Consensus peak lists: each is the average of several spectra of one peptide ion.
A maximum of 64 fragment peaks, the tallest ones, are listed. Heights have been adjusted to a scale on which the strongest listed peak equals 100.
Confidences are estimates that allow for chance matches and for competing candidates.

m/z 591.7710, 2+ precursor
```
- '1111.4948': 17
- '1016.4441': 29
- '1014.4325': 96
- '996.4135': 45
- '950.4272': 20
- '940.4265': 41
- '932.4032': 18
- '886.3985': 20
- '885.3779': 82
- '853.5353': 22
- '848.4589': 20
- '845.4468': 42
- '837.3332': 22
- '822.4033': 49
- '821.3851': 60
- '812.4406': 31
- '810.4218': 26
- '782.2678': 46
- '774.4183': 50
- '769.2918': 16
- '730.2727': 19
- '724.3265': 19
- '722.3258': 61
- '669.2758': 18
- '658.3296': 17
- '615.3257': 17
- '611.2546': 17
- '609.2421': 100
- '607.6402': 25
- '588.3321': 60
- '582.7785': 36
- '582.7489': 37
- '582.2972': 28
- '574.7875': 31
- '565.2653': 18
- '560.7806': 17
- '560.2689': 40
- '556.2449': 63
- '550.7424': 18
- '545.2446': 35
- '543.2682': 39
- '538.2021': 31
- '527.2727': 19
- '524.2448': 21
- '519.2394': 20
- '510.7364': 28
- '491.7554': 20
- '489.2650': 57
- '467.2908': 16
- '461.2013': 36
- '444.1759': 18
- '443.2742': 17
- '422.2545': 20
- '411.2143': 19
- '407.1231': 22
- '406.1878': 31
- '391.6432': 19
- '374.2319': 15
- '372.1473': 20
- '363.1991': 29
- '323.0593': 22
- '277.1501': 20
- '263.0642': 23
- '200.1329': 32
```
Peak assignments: 538.2021 = y4, 609.2421 = y5 +A, 722.3258 = y6 +L, 885.3779 = y7 +Y, 1014.4325 = y8 +E, 1111.4948 = y9 +P, 556.2449 = y9++, 461.2013 = b4, 545.2446 = y5-CH4SO, 658.3296 = y6-CH4SO, 821.3851 = y7-CH4SO, 950.4272 = y8-CH4SO, 996.4135 = y8-H2O, 524.2448 = y9-CH4SO++, 582.7785 = p-H2O++, 406.1878 = internal-EYL
Putative peptide: APEYLAM(+15.99)DEK
Match probability: 99%
Also possible: none
Modifications: oxidation on M7
Elemental formula: C51H79N11O19S
Matched intensity: 37%
Order taken from the database: M7-K10

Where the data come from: Species of origin: Zea mays. Dissociation method: CID.